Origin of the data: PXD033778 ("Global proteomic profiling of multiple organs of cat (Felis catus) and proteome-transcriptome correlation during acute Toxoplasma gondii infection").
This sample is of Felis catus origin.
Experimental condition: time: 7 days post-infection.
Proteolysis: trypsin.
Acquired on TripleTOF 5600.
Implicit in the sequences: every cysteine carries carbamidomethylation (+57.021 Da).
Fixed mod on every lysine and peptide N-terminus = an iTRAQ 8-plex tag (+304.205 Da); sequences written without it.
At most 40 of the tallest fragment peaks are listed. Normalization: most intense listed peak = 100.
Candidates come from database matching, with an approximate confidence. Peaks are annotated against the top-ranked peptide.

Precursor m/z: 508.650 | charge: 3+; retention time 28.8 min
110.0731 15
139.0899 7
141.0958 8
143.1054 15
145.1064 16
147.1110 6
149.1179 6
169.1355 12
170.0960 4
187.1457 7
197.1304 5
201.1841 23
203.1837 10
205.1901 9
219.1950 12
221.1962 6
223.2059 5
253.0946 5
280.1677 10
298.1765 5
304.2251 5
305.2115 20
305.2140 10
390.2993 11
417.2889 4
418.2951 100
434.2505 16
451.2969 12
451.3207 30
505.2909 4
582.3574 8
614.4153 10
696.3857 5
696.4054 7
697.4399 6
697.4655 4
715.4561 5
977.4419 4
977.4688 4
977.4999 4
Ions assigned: 451.32 = y1, 582.36 = y2, 696.41 = y3, 418.30 = b1, 614.42 = b3, 715.46 = b4, 697.47 = b4-H2O, 390.30 = a1, 298.18 = int PVT, 305.21 = whole tag
Best match: IPVTLNMK (99%)
Mods: only the fixed ones
Theoretical neutral mass: 1522.9366 Da
Explained intensity: 44%
Cleavages seen: 6 of 7
Protein match: palmitoyl-protein hydrolase (LYPLA2, A0ABI8AN39)
Organism: Felis catus
Stretches of unproven order: P2-V3